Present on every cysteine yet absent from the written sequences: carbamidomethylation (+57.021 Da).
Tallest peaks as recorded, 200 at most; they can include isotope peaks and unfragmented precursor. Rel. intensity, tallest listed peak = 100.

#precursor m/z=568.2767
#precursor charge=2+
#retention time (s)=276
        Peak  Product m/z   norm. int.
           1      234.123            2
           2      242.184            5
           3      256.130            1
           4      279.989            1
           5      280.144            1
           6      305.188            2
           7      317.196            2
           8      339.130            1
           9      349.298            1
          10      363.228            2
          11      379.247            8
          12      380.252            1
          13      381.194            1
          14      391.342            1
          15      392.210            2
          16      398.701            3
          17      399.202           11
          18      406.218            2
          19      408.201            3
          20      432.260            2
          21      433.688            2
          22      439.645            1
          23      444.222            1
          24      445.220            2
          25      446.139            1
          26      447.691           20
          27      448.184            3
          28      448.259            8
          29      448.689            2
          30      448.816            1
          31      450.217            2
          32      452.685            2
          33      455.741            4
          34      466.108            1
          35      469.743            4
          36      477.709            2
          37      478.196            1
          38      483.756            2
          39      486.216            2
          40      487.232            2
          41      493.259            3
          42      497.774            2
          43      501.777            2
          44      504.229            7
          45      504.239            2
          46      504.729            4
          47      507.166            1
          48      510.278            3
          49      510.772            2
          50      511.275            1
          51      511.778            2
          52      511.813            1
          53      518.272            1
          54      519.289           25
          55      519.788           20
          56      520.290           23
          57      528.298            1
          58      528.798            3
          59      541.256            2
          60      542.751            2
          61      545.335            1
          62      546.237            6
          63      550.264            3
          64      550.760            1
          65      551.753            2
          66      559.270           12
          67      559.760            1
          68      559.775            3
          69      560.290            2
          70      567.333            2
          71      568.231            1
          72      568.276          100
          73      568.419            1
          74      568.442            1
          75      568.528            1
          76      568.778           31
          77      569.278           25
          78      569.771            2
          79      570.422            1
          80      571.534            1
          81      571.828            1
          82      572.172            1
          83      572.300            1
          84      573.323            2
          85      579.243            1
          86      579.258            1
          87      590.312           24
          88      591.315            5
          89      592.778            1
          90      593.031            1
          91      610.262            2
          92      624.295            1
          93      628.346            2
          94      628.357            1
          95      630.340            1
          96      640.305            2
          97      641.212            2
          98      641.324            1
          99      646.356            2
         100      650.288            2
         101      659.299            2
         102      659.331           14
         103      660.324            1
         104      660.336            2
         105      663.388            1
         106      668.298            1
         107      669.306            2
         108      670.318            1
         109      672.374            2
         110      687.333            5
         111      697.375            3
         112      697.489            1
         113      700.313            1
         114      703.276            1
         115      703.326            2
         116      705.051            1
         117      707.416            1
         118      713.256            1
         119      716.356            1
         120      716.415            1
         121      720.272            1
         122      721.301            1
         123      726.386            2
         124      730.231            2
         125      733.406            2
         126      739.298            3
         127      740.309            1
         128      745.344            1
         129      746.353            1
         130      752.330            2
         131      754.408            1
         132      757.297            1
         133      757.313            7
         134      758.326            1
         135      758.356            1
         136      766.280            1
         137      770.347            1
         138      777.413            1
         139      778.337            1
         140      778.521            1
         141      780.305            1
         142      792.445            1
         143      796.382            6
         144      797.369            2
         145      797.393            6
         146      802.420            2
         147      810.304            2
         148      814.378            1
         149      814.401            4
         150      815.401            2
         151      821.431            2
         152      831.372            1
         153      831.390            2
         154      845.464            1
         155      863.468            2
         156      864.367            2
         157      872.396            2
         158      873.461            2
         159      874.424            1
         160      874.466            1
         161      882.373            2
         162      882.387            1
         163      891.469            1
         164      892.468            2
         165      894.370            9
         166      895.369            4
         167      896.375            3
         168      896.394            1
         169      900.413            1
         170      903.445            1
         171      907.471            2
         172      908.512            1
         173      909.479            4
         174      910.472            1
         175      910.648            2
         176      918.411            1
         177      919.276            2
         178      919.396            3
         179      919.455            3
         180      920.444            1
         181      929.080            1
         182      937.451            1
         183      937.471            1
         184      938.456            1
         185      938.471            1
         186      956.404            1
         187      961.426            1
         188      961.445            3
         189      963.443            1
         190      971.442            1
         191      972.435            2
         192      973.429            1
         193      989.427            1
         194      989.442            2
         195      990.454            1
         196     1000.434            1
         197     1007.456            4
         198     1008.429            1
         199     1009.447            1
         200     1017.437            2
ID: KLHS(ph)PTSSAK (confidence 0.99)
Mods: phosphorylation on S4
Formula: C45H79N14O18P
Theoretical neutral mass: 1134.5434 Da
Mass error: -4.0 ppm
Explained intensity: 55%
Source protein: TBC1 domain family member 8B (TBC1D8B, Q0IIM8)
Protein's organism: Homo sapiens
Precursor neutral mass: 1134.539 Da
Peak identities:
b2: 242.184
y3: 305.188
b3: 379.247
b3 isotope: 380.252
y4: 392.210
y8-H3PO4²⁺: 398.701
y8²⁺: 447.691
b4-H3PO4: 448.259
b9-H2O²⁺: 486.216
y5: 493.259
y9²⁺: 504.229
y9²⁺ isotope: 504.729
precursor-H3PO4²⁺: 519.289
precursor-H3PO4²⁺ isotope: 519.788
precursor-H3PO4²⁺ 2nd isotope: 520.290
b4: 546.237
precursor-H2O²⁺: 559.270
precursor-NH3²⁺: 559.760
precursor-H2O²⁺ isotope: 559.775
precursor²⁺: 568.276
y6-H2O: 572.300
y6: 590.312
y6 isotope: 591.315
b6-H3PO4: 646.356
y7-H3PO4: 659.331
y7-H3PO4 isotope: 660.336
b7-H3PO4: 733.406
y7-H2O: 739.298
y7: 757.313
y8-H3PO4: 796.382
y8-H3PO4 isotope: 797.393
b7: 831.390
b9-H3PO4: 891.469
y8: 894.370
y8 isotope: 895.369
y8 2nd isotope: 896.375
b8-H2O: 900.413
y9-H3PO4: 909.479
b8: 918.411
a9: 961.445
b9-H2O: 971.442
b9-NH3: 972.435
b9: 989.442
y9: 1007.456

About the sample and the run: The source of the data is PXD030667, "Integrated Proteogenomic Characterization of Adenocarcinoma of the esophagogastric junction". Organism(s): Homo sapiens. Digestion was done with trypsin. The peptides were measured on autoflex.